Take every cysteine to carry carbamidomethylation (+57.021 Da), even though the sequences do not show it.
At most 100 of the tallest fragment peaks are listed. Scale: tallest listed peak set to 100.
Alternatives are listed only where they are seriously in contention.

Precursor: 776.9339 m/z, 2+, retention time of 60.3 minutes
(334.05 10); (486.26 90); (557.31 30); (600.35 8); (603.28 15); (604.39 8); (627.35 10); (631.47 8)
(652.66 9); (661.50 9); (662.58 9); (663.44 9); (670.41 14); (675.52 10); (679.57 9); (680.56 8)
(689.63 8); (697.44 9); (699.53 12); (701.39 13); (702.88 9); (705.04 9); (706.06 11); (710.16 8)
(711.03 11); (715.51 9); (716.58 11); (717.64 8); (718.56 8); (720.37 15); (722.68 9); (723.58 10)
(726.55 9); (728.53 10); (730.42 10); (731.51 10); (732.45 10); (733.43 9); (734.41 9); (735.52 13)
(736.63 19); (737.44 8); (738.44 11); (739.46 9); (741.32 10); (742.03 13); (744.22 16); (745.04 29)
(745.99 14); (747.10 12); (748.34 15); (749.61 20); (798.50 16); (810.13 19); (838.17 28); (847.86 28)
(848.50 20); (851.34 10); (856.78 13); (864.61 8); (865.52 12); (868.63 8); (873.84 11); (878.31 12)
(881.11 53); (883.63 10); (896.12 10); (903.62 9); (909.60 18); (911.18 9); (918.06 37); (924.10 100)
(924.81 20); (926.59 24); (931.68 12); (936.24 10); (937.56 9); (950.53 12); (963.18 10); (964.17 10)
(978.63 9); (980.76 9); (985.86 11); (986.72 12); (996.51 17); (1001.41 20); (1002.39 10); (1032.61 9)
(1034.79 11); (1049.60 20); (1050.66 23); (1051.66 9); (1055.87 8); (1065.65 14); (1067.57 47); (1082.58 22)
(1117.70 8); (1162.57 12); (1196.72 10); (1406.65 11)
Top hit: LEDLK[Formyl]QQLAPLEK (confidence 90%)
Chemical formula: C69H117N17O23
Calculated mass: 1551.8508 Da
Intensity explained: 19%
Cleavages seen: 7 of 12
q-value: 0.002
Source protein: Calcium uniporter protein, mitochondrial (Mcu, Q3UMR5)
Position in protein: 206-218
Organism: Mus musculus
Measured neutral mass: 1551.853 Da
Order not fixed by the main ion series: L1-L4, P10-E12
Fragment ions:
ion	m/z
y4	486.26
y5	557.31
y6	670.41
y7	798.50
y8	926.59
y9	1082.58
b5	627.35
b8	996.51
b9	1067.57
b12	1406.65

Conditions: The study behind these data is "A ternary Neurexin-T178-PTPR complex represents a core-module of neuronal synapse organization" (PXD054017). The study's record names Mus musculus and Rattus norvegicus. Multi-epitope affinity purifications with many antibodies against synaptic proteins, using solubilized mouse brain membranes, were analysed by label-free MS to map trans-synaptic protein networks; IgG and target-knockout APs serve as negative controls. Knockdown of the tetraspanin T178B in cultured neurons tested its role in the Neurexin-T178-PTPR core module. The peptides come from proteins digested with trypsin. The technique used to fragment the peptides was CID. The fragment scans are low resolution (about ±0.5 m/z).